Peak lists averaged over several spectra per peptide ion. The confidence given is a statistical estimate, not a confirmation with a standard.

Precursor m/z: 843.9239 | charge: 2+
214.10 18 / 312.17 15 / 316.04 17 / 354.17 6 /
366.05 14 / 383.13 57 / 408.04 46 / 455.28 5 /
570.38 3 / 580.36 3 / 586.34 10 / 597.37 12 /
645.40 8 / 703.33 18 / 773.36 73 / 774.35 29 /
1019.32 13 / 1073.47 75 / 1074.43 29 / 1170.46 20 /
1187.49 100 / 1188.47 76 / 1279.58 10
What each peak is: 645.40 [y6]; 773.36 [y8]; 1073.47 [y12]; 1187.49 [y13]; 214.10 [y2-H2O]; 1170.46 [y13-NH3]; 383.13 [b4-H2O]; 597.37 [b6-NH3]; 586.34 [a6]; 774.35 [y8 13C]; 1074.43 [y12 13C]; 1188.47 [y13 13C]
Top hit: AVETVNGSGVAGEVGQGR
Confidence in the match: toss-up

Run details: Sample from Zea mays. Fragmented using HCD. Fragment masses are of low resolution, good to about 0.5 m/z.